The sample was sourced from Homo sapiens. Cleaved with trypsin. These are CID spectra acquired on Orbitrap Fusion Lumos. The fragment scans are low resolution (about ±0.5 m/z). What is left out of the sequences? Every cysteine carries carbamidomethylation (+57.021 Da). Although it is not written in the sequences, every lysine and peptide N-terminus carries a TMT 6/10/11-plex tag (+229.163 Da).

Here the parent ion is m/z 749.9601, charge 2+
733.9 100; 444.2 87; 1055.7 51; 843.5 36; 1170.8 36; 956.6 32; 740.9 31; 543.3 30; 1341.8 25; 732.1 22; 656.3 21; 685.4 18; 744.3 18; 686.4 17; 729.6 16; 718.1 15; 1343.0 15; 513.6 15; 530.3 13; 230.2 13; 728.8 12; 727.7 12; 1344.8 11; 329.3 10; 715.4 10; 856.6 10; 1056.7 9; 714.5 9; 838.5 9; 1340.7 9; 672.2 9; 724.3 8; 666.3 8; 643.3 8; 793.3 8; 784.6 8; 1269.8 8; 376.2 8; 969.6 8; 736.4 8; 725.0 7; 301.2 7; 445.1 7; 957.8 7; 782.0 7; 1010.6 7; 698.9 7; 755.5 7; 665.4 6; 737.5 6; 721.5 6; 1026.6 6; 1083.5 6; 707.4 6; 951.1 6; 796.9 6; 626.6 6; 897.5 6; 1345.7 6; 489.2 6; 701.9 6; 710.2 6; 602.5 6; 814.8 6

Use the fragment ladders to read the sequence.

The precursor, m/z 749.9601 with charge state 2+, has neutral mass 1497.906 Da.

y series from the C-terminal end, starting value H2O + H+ (19.018):
y? 530.3: +511.3 = a gap of unknown composition
y? 643.3: +113.0 = L/I
y? 744.3: +101.0 = T
y? 843.5: +99.2 = V
y? 956.6: +113.1 = L/I
y? 1055.7: +99.1 = V
y? 1170.8: +115.1 = D
Last y ion to MH+: 328.1 = V with the terminal +229.16

b series, read from the N-terminus, beginning at a proton (1.007):
b1 329.3: +328.3 = V with the terminal +229.16
b2 444.2: +114.9 = D
b3 543.3: +99.1 = V
b4 656.3: +113.0 = L/I
b5 755.5: +99.2 = V
b6 856.6: +101.1 = T
b7 969.6: +113.0 = L/I
b8 1026.6: +57.0 = G
b9 1083.5: +56.9 = G
Beyond the last b ion, up to the whole peptide (MH+, less water): 397.4 = a gap of unknown composition

From these steps alone: VDVLVTLGG<397.4>. Each L may be isoleucine.

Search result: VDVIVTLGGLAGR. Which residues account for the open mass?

- LAGR: calculated 397.244, observed 397.4
The peptide's calculated mass is 1497.908 Da.

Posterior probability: 99%
Fragment ions: 444.2 = b2 | 1055.7 = y11 | 843.5 = y9 | 1170.8 = y12 | 956.6 = y10 | 740.9 = prec-H2O 2+ | 543.3 = b3 | 656.3 = b4 | 744.3 = y8 | 530.3 = y6 | 329.3 = b1 | 856.6 = b6 | 1056.7 = y11 13C | 838.5 = b6-H2O | 643.3 = y7 | 969.6 = b7 | 301.2 = a1 | 445.1 = b2 13C | 755.5 = b5 | 1026.6 = b8 | 1083.5 = b9